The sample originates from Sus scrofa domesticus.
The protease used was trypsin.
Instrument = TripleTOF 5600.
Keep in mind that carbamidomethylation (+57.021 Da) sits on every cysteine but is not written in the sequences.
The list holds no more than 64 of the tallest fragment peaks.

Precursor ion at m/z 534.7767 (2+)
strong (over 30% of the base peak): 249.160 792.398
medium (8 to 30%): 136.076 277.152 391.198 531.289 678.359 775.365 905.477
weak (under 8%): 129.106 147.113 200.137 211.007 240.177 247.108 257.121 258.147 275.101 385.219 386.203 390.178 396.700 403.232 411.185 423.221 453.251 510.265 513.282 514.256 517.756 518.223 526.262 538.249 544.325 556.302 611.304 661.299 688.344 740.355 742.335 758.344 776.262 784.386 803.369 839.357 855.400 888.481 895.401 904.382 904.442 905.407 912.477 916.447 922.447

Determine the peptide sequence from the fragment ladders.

Precursor (2+) at m/z 534.7767: neutral mass 1067.539 Da.

y series, C-terminal residue first, counted from water plus a proton (19.018):
y1 147.113: +128.095 = K
y3 403.232: +256.119 = a mass that would fit Q + Q
y4 531.289: +128.057 = Q
y5 678.359: +147.070 = F
y6 792.398: +114.039 = N
y7 905.477: +113.079 = L/I
Last y ion to MH+: 163.07 = Y

Reading the b ions from the N-terminus, with a proton (1.007) as the start:
b2 277.152: +276.145 = perhaps L/I + Y (order unknown)
b3 391.198: +114.046 = N
b 922.447: +531.249 = residues not identified by this step
The whole peptide (MH+ - H2O) lies 128.09 above the last b ion, matching K

Sequence with mass gaps: YLNFQ(256.119 Da)K. Any L could be I.

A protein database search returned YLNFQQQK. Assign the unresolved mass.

Gap 256.119 -> QQ (256.117)
Its calculated mass is 1067.540 Da, and the precursor gives 1067.539.

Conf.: confident, 99%
Fragment annotation: 147.113 = y1; 403.232 = y3; 531.289 = y4; 678.359 = y5; 792.398 = y6; 396.700 = y6++; 905.477 = y7; 453.251 = y7++; 277.152 = b2; 391.198 = b3; 922.447 = b7; 258.147 = y2-NH3; 385.219 = y3-H2O; 386.203 = y3-NH3; 513.282 = y4-H2O; 514.256 = y4-NH3; 775.365 = y6-NH3; 904.442 = b7-H2O; 905.407 = b7-NH3; 249.160 = a2; 526.262 = p-NH3++; 390.178 = internal NFQ; 136.076 = Imm-Y